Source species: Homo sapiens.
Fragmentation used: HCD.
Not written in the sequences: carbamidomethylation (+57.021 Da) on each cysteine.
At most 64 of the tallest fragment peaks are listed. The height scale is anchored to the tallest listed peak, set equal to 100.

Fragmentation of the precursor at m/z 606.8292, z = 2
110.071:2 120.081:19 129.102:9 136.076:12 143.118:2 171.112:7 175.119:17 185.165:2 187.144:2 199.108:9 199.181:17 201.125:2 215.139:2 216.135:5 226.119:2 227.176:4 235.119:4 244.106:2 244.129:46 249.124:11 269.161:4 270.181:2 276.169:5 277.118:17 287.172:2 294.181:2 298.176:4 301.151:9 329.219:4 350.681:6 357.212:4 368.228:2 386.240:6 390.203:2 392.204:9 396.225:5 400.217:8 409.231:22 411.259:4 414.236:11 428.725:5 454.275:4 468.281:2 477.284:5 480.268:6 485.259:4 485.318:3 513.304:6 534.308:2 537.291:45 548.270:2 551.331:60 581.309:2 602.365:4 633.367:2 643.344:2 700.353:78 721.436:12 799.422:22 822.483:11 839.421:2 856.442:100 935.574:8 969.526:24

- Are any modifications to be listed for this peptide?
  None to report.

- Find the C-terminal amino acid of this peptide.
  Arginine, written R.

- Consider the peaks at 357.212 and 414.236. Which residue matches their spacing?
  Delta = 57.024; match: glycine (G) (residue mass 57.021).

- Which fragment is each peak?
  {"y1 +R": 175.12, "y3 +PH": 409.23, "y4 +A": 480.27, "y5 +G": 537.29, "y6 +Y": 700.35, "y6++": 350.68, "y7 +V": 799.42, "y7++": 400.22, "y8 +G": 856.44, "y8++": 428.73, "y9 +I": 969.53, "b3 +SGV": 244.13, "b4 +I": 357.21, "b5 +G": 414.24, "b6 +V": 513.30, "y3-NH3": 392.20, "y8-NH3": 839.42, "b3-H2O": 226.12, "b5-H2O": 396.23, "a3": 216.14, "a4": 329.22, "a5": 386.24, "int IG-CO": 143.12, "int IG": 171.11, "int PH": 235.12, "int GVI": 270.18, "imm(H)": 110.07, "imm(Y)": 136.08}

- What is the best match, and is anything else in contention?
  SGVIGVYGAPHR (confidence 99%)

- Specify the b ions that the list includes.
  b3, b4, b5 and b6.